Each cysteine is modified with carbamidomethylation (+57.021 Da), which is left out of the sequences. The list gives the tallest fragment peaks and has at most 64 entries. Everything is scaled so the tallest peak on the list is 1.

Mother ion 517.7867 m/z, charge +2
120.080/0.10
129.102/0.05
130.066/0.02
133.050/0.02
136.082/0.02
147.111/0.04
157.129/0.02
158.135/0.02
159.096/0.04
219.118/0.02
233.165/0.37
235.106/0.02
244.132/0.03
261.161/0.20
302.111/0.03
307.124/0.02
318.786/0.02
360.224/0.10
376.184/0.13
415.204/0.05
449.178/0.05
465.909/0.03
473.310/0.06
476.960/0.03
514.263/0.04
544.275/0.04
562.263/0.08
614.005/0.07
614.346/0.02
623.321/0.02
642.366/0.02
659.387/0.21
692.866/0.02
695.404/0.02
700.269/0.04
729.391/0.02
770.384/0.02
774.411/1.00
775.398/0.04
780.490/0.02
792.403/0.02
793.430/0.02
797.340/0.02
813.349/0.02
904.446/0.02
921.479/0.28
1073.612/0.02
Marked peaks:
  147.111 y1+ +K
  360.224 y3+ +VN
  473.310 y4+ +L
  659.387 y5+ +W
  921.479 y7+ +FD
  261.161 b2+ +LF
  376.184 b3+ +D
  562.263 b4+ +W
  774.411 b6+ +LV
  129.102 y1-H2O+
  244.132 y2-NH3+
  642.366 y5-NH3+
  904.446 y7-NH3+
  233.165 a2+
  302.111 internal-DW
  449.178 internal-FDW
  514.263 internal-DWLV
  120.080 immonium F
Best candidate: LFDWLVNK
How sure: almost certain
Alternatives: none close
Chemical formula: C51H75N11O12
Calculated mass: 1033.5597 Da
Intensity explained: 79%
Bonds covered: 7 of 7
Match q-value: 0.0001
Protein's organism: Actinidia chinensis
Neutral mass: 1033.559 Da
Residues whose order the peaks leave open: none

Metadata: The origin of the sample is Actinidia chinensis. Recorded for this sample: material: extracellular vesicles from pollen; treatment: germinated pollen; medium: germination medium (10% sucrose, boric acid, calcium nitrate). The protein sample was treated with trypsin for digestion. The mass spectrometer was TripleTOF 6600.